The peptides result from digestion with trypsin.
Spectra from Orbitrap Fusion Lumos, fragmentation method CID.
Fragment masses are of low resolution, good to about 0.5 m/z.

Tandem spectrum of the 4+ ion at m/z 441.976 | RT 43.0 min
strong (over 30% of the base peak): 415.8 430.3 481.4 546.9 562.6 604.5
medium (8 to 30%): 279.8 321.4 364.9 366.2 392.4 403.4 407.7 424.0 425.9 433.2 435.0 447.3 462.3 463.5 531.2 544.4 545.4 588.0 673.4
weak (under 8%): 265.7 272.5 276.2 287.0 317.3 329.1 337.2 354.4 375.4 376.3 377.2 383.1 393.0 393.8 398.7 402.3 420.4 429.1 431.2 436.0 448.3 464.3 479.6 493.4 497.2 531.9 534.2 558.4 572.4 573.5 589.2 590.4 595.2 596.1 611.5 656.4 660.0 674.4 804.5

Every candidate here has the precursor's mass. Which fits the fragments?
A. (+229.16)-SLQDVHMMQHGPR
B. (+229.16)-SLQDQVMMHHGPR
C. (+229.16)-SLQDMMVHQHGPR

C fits best.

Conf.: confident
Assigned peaks:
329.1  y3
415.8  y7 2+
481.4  y8 2+
321.4  y8 3+
546.9  y9 2+
364.9  y9 3+
604.5  y10 2+
317.3  b1
430.3  b2
558.4  b3
279.8  b3 2+
673.4  b4
804.5  b5
531.2  b12 3+
431.2  b2 M+1
674.4  b4 M+1